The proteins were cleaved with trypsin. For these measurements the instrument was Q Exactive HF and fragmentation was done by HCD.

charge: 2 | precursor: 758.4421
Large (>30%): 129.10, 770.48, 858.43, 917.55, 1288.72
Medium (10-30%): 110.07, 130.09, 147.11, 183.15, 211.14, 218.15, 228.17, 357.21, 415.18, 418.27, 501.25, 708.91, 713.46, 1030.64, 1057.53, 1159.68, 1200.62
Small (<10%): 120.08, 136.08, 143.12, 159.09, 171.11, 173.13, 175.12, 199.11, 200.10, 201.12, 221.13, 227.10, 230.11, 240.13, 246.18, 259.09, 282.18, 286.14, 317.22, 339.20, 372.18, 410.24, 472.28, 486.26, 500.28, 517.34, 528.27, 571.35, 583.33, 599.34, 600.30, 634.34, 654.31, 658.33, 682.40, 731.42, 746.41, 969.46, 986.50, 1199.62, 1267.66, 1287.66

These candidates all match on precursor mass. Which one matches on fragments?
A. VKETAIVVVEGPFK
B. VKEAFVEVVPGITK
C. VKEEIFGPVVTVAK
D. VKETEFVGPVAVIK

The answer is VKEEIFGPVVTVAK, option C. Matches (b and y ions) = 6 for A, 8 for B, 18 for C and 6 for D.

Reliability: very strong, 99%
Annotated peaks:
immonium F	120.08
y1-H2O	129.10
y1-NH3	130.09
int. VA-CO	143.12
y1	147.11
int. VA	171.11
y2-NH3	201.12
b2-NH3	211.14
y2	218.15
b2	228.17
int. EE	259.09
y3	317.22
b3-H2O	339.20
b3	357.21
int. EEI	372.18
y4	418.27
b4	486.26
b9++	500.28
y5	517.34
a5	571.35
b5	599.34
y13++	708.91
y7	713.46
b6	746.41
y8	770.48
y9	917.55
y10	1030.64
y11	1159.68
y12	1288.72